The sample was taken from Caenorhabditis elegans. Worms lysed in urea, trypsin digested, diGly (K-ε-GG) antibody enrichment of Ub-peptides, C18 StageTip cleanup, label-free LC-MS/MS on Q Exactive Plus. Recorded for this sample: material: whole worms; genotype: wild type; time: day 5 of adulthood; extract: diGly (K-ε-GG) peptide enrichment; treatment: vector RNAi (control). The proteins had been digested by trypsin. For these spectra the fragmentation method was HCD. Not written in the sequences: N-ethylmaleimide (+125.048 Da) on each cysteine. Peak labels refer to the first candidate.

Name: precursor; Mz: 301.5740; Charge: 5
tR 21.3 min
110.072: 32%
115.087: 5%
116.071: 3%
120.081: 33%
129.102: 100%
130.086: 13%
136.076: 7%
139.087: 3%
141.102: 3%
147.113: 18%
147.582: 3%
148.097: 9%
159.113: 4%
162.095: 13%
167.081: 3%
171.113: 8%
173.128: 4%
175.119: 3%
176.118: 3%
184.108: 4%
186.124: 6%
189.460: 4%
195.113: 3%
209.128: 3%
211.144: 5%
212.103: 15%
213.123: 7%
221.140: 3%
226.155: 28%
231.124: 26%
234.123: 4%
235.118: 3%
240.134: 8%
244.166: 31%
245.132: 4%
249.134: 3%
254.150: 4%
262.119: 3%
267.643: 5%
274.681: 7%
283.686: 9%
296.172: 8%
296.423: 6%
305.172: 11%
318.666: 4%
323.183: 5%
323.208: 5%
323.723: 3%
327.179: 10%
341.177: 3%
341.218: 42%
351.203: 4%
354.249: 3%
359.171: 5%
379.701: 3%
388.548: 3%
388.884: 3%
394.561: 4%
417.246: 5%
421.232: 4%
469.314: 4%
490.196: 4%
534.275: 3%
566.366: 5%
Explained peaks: 110.072 -> imm(H); 120.081 -> imm(F); 129.102 -> y1-H2O+; 130.086 -> y1-NH3+; 147.113 -> y1+; 162.095 -> b3++; 171.113 -> y3++; 184.108 -> internal PN-CO; 186.124 -> b2+; 189.460 -> y5+++; 195.113 -> internal PP; 212.103 -> internal PN; 226.155 -> y2-H2O+; 234.123 -> internal NF-CO; 235.118 -> internal HP; 244.166 -> y2+; 262.119 -> internal NF; 267.643 -> b5++; 283.686 -> y5++; 305.172 -> b3-H2O+; 323.183 -> b3+; 323.208 -> y3-H2O+; 341.177 -> b6++; 341.218 -> y3+; 354.249 -> internal KPK; 359.171 -> internal PNF; 388.548 -> b10+++; 388.884 -> b10+++ isotope; 394.561 -> y10+++; 469.314 -> y4+; 534.275 -> b5+; 566.366 -> y5+
Top hit: GKHPNFEKPKPPK 99%
Mods: none
Elemental formula: C70H110N20O17
Theoretical neutral mass: 1502.8358 Da
Error: -1.4 ppm
Matched intensity: 72%
Cleavages seen: 9 of 12
Neutral mass: 1502.834 Da
Peptide ends: one end was not made by the enzyme